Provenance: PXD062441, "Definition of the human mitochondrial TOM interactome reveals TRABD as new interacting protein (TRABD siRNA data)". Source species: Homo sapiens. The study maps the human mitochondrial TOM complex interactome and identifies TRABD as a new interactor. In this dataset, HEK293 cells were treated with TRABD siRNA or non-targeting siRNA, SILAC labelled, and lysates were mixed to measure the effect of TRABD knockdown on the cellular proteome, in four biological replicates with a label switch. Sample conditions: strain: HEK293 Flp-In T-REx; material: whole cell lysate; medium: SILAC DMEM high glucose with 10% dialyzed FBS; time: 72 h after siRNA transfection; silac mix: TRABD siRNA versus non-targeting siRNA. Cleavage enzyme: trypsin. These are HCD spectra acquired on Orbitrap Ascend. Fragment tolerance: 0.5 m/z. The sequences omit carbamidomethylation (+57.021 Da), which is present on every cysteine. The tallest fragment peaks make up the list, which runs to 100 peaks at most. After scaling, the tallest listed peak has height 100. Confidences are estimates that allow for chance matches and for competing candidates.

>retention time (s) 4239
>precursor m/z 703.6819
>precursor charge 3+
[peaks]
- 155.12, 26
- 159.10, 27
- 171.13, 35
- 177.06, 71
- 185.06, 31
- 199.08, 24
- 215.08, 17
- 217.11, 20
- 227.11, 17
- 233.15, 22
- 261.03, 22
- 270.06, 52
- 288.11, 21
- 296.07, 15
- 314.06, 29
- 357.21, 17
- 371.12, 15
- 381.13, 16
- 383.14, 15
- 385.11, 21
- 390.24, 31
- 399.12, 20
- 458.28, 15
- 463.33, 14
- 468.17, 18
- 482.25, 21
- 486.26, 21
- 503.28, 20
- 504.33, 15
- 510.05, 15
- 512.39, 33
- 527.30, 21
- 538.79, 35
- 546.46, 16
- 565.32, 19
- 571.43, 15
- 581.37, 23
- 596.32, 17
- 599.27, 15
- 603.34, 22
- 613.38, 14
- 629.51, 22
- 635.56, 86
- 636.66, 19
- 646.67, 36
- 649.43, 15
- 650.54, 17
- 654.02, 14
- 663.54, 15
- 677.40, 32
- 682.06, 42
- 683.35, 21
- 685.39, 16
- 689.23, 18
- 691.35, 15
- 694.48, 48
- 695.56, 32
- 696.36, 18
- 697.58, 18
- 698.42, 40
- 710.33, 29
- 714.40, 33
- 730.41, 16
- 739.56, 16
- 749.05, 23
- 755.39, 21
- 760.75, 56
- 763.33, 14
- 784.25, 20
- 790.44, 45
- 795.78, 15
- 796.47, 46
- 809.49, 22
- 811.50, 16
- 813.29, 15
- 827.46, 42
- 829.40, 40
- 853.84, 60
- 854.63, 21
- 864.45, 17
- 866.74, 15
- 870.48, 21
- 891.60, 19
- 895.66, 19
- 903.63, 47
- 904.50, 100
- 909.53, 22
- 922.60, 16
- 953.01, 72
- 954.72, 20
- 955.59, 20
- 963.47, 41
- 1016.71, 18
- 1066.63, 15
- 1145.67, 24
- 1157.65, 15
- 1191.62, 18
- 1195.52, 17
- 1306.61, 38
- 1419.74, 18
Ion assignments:
155.12	y1 +K[Label:13C(6)15N(2)]
270.06	y2 +D
399.12	y3 +E
512.39	y4 +L
698.42	y5 +W
827.46	y6 +E
963.47	y7 +K[Label:13C(6)15N(2)]
538.79	y8++ +I
1191.62	y9 +D
596.32	y9++
1306.61	y10 +D
654.02	y10++
1419.74	y11 +L
710.33	y11++
760.75	y12++ +T
796.47	y13++ +A
853.84	y14++ +D
904.50	y15++ +T
953.01	y16++ +P
381.13	y3-H2O
809.49	y6-H2O
385.11	b4-H2O
790.44	b14-H2O++
177.06	a2
159.10	W immonium
Top hit: GFPTDATLDDIK[Label:13C(6)15N(2)]EWLEDK[Label:13C(6)15N(2)]
How sure: firm
Modifications: a heavy SILAC label on K12 and a heavy SILAC label on K18; Elemental formula: C82[13C]12H141N17[15N]4O33; Calculated monoisotopic mass: 2108.0285 Da; Matched intensity: 37%; Backbone bonds with an ion: 16 of 17; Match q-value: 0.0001; Source protein: Lupus La protein (SSB, P05455); Location: 117-134; Protein's organism: Homo sapiens